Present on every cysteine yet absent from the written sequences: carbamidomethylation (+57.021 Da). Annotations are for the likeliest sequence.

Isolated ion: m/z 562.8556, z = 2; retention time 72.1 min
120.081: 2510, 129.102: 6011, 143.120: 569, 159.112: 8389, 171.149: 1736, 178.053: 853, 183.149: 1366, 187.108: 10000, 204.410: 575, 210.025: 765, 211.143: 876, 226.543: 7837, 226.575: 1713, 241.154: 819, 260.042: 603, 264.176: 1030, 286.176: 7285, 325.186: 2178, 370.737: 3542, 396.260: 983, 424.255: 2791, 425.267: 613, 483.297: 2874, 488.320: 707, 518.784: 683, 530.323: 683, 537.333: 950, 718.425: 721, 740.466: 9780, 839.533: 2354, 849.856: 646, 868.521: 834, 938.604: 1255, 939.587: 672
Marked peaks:
530.323,y5
740.466,y7 +PI
370.737,y7^2+
839.533,y8 +V
938.604,y9 +V
187.108,b2 +SV
286.176,b3 +V
129.102,y1-H2O
159.112,a2
183.149,int(PI-CO)
211.143,int(PI)
325.186,int(PIN)
424.255,int(VPIN)
Leading candidate: SVVVPINVLGK (fairly confident, 90%)
PTMs: none
Calculated mass: 1123.6965 Da
Bond coverage: 4 of 10
Protein match: Fibronectin type III domain-containing protein (CBS1_08430, A0ABX5QT92)
Species: Fervidobacterium changbaicum
Neutral mass: 1123.697 Da
Stretches of unproven order: S1-V2, P5-I6, N7-K11

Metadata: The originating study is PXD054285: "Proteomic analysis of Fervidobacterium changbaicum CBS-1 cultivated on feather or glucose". This one is from Fervidobacterium changbaicum. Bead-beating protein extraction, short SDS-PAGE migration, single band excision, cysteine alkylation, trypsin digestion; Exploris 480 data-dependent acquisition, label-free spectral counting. Sample conditions: strain: CBS-1; genome: CP026721. Digestion: trypsin. The data come from Orbitrap Exploris 480.